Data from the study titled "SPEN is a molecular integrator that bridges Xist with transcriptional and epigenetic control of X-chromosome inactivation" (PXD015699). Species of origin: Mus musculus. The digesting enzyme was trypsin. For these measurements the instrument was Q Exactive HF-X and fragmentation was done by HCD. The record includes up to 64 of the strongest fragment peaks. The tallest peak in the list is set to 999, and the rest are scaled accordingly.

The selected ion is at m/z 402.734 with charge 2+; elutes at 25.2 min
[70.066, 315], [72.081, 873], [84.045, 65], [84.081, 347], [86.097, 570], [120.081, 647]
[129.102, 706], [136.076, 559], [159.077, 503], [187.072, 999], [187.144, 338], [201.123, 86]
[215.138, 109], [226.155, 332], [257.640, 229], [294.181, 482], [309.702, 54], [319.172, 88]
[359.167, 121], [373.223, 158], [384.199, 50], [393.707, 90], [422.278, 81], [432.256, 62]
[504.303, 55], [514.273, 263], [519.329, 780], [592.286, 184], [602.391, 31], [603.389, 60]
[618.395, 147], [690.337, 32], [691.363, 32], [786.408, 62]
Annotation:
y2+: 294.181
y3+: 422.278
y4+: 519.329
y5+: 618.395
y5++: 309.702
b2+: 187.072
y1-H2O+: 129.102
a2+: 159.077
internal PK: 226.155
internal PKF: 373.223
Imm-P: 70.066
Imm-V: 72.081
Imm-E-H2O: 84.045
Imm-K-NH3: 84.081
Imm-F: 120.081
Possible identities:
1) GEVPKFK (0.95)
Elemental formula: C38H61N9O10; Intensity explained: 68%; Bond coverage: 4 of 6; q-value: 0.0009; Precursor neutral mass: 803.453 Da